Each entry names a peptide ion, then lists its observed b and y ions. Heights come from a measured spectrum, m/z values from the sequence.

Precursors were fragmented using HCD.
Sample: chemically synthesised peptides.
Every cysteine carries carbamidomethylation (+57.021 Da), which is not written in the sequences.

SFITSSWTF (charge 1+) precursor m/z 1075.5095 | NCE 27
[235.1077, 100] b2
[267.1339, 53] y2
[348.1918, 99] b3
[449.2395, 99] b4
[623.3035, 67] b6
[910.4305, 58] b8

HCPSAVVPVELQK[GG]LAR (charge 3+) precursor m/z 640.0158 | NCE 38
[175.1190, 21] y1
[241.5945, 1] b4 2+
[246.1561, 12] y2
[298.0968, 100] b2
[326.6472, 2] b6 2+
[359.2401, 13] y3
[376.1814, 3] b7 2+
[421.7640, 2] y6 2+
[424.7078, 2] b8 2+
[482.1816, 4] b4
[553.2188, 55] b5
[584.3458, 16] y9 2+
[601.3780, 29] y4
[652.2872, 94] b6
[729.4366, 35] y5
[751.3556, 54] b7
[842.5207, 45] y6
[947.4767, 2] b9
[971.5632, 74] y7
[1070.6317, 30] y8
[1076.5193, 4] b10
[1167.6844, 90] y9
[1266.7528, 4] y10

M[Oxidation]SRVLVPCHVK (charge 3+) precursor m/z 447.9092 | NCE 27
[147.1128, 4] y1
[245.6257, 3] b4 2+
[246.1812, 2] y2
[302.1678, 15] b5 2+
[320.6654, 45] y5 2+
[351.7020, 2] b6 2+
[370.1996, 1] y6 2+
[383.2401, 9] y3
[391.1758, 2] b3
[490.2442, 16] b4
[543.2708, 9] y4
[597.8424, 2] y10 2+
[603.3283, 79] b5
[640.3235, 100] y5
[702.3967, 20] b6
[739.3920, 4] y6

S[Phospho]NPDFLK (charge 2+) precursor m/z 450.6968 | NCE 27
[147.1128, 9] y1
[260.1969, 5] y2
[282.0486, 1] b2
[310.1761, 38] y5 2+
[407.2653, 8] y3
[522.2922, 9] y4
[619.3450, 100] y5
[733.3879, 5] y6

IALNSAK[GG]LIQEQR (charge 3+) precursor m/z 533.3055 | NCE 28
[175.1190, 10] y1
[185.1284, 60] b2
[280.6430, 3] y4 2+
[298.2125, 7] b3
[303.1775, 17] y2
[337.1850, 7] y5 2+
[393.7271, 2] y6 2+
[406.7349, 3] b7 2+
[412.2554, 4] b4
[432.2201, 30] y3
[463.2769, 3] b8 2+
[499.2875, 3] b5
[514.7960, 15] y7 2+
[550.3146, 13] y8 2+
[560.2787, 100] y4
[570.3246, 4] b6
[593.8306, 30] y9 2+
[650.8521, 47] y10 2+
[673.3628, 59] y5
[707.3940, 92] y11 2+
[742.9126, 69] y12 2+
[786.4468, 47] y6
[812.4625, 12] b7
[925.5466, 19] b8
[1028.5847, 15] y7
[1038.6306, 1] b9
[1099.6218, 6] y8
[1186.6538, 7] y9
[1300.6968, 1] y10

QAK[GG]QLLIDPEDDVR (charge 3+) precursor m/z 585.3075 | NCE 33
[175.1190, 7] y1
[200.1030, 1] b2
[274.1874, 48] y2
[342.1954, 5] b5 2+
[365.6719, 31] y6 2+
[389.2143, 8] y3
[398.7374, 2] b6 2+
[423.1854, 3] y7 2+
[442.2408, 5] b3
[504.2412, 11] y4
[570.2994, 2] b4
[633.2839, 14] y5
[683.3835, 5] b5
[730.3366, 100] y6
[796.4676, 8] b6
[845.3635, 28] y7
[958.4476, 13] y8
[1071.5317, 1] y9

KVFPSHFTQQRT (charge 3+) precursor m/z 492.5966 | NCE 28
[120.0655, 3] y1
[228.1707, 5] b2
[276.1666, 1] y2
[317.1694, 1] y5 2+
[348.6950, 13] b6 2+
[375.2391, 3] b3
[390.7036, 3] y6 2+
[404.2252, 5] y3
[422.2292, 4] b7 2+
[459.2330, 18] y7 2+
[472.7531, 2] b8 2+
[502.7491, 9] y8 2+
[532.2838, 12] y4
[551.2755, 75] y9 2+
[559.3239, 6] b5
[624.8096, 100] y10 2+
[633.3315, 34] y5
[674.3439, 34] y11 2+
[696.3828, 7] b6
[780.3999, 25] y6
[917.4588, 4] y7
[1004.4908, 4] y8
[1101.5436, 5] y9

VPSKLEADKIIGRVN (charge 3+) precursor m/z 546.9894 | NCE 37
[133.0608, 8] y1
[197.1284, 8] b2
[232.1292, 2] y2
[284.1605, 1] b3
[336.2136, 2] y6 2+
[388.2303, 1] y3
[400.2610, 6] y7 2+
[412.2554, 2] b4
[445.2518, 46] y4
[457.7745, 1] y8 2+
[484.7742, 2] b9 2+
[493.2931, 3] y9 2+
[525.3395, 2] b5
[541.3162, 28] b10 2+
[557.8144, 7] y10 2+
[558.3358, 100] y5
[614.3564, 13] y11 2+
[671.4199, 43] y6
[678.4039, 14] y12 2+
[704.4196, 4] b13 2+
[721.9199, 33] y13 2+
[725.4192, 2] b7
[770.4463, 19] y14 2+
[799.5148, 12] y7
[840.4462, 5] b8
[914.5418, 8] y8
[968.5411, 5] b9
[985.5789, 11] y9
[1114.6215, 10] y10
[1227.7056, 6] y11

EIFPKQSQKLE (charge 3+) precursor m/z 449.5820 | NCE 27
[148.0604, 4] y1
[243.1339, 4] b2
[261.1445, 5] y2
[389.2395, 5] y3
[430.7455, 15] y7 2+
[479.2718, 100] y8 2+
[543.8007, 3] b9 2+
[552.8060, 43] y9 2+
[600.3428, 1] b10 2+
[604.3301, 7] y5
[609.3481, 1] y10 2+
[732.3887, 8] y6
[860.4836, 3] y7
[957.5364, 2] y8

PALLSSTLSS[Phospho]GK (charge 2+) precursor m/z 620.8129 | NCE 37
[147.1128, 25] y1
[169.0972, 100] b2
[204.1343, 9] y2
[282.1812, 69] b3
[371.1326, 3] y3
[395.2653, 5] b4
[458.1646, 3] y4
[482.2973, 3] b5
[571.2487, 2] y5
[759.3284, 4] y7
[846.3605, 8] y8
[959.4445, 4] y9

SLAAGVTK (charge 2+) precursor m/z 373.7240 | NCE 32
[147.1128, 21] y1
[201.1234, 42] b2
[248.1605, 64] y2
[272.1605, 4] b3
[347.2289, 6] y3
[400.2191, 8] b5
[404.2504, 27] y4
[475.2875, 27] y5
[546.3246, 100] y6
[659.4086, 3] y7